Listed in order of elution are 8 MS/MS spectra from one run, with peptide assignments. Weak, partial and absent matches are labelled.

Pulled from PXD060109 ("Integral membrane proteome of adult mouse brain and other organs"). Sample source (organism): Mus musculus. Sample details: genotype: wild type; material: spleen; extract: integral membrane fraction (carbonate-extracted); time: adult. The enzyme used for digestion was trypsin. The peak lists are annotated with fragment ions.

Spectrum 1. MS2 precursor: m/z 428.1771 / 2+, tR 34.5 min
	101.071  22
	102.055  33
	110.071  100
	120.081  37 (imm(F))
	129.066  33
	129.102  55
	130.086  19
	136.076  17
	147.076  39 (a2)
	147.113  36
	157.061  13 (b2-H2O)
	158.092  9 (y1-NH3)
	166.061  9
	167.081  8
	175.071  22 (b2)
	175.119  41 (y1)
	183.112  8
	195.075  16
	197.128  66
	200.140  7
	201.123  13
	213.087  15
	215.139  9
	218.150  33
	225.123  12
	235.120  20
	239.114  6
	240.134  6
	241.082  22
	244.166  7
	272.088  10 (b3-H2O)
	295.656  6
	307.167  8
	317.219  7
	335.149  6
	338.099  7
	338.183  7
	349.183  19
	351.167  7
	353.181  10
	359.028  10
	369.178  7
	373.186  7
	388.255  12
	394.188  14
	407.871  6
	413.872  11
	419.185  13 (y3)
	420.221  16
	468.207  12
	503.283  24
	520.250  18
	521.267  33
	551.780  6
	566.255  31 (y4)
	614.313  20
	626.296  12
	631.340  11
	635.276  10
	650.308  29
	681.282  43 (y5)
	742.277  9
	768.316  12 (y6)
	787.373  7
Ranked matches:
- SSDFT[Formyl]DR - fairly confident, 90%
Mods: formylation on T5

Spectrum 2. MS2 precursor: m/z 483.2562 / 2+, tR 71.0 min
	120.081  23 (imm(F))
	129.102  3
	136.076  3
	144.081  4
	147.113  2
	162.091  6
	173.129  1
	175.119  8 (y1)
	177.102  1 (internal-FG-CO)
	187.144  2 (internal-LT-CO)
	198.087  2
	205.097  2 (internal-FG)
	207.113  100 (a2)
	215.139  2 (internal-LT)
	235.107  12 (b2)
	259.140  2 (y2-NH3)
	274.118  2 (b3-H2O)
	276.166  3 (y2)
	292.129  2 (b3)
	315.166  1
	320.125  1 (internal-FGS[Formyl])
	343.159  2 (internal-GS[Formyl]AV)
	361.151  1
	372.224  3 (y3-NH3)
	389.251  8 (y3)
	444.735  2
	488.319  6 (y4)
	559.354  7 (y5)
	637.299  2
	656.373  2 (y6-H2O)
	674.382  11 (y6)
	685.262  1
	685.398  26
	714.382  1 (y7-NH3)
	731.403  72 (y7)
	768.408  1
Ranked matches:
- SFGS[Formyl]AVLTR - fairly confident, 90%
Mods: formylation on S4

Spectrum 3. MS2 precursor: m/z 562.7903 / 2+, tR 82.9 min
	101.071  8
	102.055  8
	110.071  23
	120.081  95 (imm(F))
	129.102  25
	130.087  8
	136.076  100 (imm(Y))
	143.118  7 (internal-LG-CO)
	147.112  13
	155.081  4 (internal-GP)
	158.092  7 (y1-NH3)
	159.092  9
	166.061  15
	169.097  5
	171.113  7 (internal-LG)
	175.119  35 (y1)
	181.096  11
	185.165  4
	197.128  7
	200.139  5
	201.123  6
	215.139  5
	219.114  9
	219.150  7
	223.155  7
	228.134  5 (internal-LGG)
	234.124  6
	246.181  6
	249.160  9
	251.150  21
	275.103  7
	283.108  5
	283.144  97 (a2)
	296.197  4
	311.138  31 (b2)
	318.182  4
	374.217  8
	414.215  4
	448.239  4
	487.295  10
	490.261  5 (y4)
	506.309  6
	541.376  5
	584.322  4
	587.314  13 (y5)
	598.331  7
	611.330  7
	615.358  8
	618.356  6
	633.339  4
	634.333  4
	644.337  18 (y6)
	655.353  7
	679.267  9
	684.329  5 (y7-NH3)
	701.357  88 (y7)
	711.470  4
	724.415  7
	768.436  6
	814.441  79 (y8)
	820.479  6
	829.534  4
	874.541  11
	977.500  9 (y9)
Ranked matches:
- FYLGGPTS[Formyl]VR - tentative, 55%
- FYLGGPT[Formyl]SVR - doubtful, 30%

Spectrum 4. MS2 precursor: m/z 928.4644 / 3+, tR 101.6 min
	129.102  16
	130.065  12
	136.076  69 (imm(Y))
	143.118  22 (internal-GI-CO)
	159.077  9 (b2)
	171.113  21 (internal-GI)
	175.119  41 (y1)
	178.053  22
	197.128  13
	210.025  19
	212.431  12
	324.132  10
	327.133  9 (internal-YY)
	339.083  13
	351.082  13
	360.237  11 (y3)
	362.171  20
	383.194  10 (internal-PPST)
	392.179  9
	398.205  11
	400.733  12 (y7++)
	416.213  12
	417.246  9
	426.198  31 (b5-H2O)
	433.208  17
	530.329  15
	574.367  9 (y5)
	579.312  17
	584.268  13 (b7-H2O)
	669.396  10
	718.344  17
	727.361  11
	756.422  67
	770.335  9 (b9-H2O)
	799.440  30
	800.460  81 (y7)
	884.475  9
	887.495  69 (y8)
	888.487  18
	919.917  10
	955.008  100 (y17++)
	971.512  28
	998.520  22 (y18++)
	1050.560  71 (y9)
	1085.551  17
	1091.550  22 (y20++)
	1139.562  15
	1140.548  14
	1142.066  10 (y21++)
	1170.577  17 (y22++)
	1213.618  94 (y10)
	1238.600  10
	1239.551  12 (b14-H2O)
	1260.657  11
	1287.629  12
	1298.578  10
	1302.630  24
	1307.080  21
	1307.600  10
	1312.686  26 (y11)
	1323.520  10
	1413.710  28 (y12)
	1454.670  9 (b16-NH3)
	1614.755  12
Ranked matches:
- GTN[Deamidated]GIGTGESPPSTLTVYYSPETIGKR - fairly confident, 90%
Mods: deamidation on N3

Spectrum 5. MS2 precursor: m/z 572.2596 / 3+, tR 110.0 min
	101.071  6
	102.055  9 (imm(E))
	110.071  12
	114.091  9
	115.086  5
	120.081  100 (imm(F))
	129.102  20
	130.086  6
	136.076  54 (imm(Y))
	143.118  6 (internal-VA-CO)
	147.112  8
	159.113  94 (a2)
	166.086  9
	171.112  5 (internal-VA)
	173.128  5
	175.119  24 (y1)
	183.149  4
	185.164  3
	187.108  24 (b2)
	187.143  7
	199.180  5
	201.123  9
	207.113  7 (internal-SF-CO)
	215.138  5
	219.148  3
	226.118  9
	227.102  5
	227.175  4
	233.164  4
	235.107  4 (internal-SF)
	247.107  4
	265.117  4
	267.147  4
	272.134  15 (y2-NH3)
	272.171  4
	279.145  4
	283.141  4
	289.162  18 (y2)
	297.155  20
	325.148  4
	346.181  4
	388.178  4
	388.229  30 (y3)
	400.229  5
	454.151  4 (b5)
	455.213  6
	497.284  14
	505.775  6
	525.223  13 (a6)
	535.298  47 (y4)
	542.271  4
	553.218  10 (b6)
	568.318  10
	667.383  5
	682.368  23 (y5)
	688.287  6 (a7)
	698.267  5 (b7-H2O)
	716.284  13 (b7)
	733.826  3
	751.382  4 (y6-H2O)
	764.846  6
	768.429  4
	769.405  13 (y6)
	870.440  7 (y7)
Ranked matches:
- SVADGVYETSFFVNR + an aluminium ion in place of three protons (+23.958 Da) (site open) - fairly confident, 90%

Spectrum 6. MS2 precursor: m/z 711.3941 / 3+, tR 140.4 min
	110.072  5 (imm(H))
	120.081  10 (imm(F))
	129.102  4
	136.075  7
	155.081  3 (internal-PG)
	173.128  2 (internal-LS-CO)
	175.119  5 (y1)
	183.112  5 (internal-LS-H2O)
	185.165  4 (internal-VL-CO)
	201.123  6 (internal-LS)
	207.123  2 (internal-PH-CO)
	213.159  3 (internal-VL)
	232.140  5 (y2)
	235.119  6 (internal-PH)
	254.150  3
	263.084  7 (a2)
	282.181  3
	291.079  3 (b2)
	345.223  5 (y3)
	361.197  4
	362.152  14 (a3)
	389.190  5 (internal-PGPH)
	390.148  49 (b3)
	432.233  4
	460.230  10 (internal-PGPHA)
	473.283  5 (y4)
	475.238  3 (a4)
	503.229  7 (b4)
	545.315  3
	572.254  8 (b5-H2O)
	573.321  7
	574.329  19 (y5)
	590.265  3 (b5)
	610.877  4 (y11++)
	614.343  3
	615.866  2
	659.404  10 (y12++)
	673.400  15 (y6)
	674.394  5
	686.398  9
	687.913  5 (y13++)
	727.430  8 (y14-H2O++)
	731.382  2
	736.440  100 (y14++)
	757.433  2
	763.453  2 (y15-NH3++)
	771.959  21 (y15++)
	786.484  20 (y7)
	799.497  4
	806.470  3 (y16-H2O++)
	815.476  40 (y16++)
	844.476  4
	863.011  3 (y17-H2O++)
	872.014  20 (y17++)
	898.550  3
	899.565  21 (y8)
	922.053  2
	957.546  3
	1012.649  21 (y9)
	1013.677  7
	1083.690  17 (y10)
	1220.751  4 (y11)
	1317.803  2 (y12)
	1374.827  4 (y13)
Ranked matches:
- C[Pyro-carbamidomethyl]FVLSAPGPHALLLVTQLGR - leaning, 75%

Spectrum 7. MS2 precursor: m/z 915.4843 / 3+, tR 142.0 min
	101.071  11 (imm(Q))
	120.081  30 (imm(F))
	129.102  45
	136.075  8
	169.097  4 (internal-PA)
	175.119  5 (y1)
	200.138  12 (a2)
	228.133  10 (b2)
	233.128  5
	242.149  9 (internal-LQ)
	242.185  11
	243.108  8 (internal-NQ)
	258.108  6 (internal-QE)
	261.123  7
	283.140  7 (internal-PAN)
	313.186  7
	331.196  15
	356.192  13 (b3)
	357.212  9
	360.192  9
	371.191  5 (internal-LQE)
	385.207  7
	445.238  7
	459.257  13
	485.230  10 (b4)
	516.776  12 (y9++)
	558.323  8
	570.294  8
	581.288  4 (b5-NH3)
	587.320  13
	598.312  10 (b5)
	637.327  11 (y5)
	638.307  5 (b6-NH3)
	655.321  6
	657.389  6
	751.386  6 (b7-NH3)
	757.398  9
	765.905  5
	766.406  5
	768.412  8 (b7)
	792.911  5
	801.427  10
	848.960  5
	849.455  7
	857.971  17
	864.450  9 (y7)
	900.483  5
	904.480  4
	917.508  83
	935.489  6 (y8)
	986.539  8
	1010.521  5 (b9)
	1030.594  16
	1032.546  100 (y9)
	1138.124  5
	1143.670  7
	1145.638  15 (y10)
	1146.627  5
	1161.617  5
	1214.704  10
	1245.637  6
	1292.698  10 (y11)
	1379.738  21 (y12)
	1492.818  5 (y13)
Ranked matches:
- NLQELGLNQNQLSFLPANLFS[Formyl]SLR - tentative, 40%
- NLQELGLNQNQLSFLPANLFSS[Formyl]LR - tentative, 40%

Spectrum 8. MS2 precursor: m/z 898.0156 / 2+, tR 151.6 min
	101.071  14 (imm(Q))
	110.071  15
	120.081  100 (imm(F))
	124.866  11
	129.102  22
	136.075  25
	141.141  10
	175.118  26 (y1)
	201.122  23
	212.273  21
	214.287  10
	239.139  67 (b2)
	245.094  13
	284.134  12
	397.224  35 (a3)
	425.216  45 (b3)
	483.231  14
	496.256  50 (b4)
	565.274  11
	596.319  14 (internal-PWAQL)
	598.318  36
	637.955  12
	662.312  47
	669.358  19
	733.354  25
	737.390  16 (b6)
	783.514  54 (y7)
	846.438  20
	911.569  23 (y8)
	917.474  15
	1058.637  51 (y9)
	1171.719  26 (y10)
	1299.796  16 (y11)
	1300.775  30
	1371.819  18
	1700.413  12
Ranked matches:
- [Formyl]-LPWAQLFQPTIALLR - fairly confident, 85%
Mods: formylation on the N-terminus